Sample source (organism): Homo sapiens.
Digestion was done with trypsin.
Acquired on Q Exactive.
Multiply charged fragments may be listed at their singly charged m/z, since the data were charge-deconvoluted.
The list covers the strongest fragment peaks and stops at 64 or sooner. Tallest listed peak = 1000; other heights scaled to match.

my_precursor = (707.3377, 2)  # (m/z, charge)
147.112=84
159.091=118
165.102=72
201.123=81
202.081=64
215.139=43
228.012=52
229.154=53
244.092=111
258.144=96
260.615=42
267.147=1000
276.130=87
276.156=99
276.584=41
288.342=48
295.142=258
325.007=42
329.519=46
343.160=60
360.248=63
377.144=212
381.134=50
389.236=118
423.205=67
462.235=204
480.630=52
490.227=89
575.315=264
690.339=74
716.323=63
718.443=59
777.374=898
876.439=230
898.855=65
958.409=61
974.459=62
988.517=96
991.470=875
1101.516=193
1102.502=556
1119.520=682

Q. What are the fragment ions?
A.
* 147.112 = y1 +K
* 276.156 = y2 +E
* 389.236 = y3 +L
* 575.315 = y4 +W
* 690.339 = y5 +D
* 777.374 = y6 +S
* 876.439 = y7 +V
* 991.470 = y8 +D
* 1119.520 = y9 +Q
* 295.142 = b2 +FF
* 423.205 = b3 +Q
* 258.144 = y2-H2O
* 1101.516 = y9-H2O
* 1102.502 = y9-NH3
* 267.147 = a2
* 244.092 = int QD
* 276.130 = int FQ
* 343.160 = int QDV
* 490.227 = int FQDV
* 159.091 = immonium W

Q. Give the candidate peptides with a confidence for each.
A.
  FFQDVSDWLEK 0.99

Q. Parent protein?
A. Serine/threonine-protein kinase/endoribonuclease IRE2 (ERN2, Q76MJ5), residues 790 to 800.

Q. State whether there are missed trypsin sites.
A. Count: 0.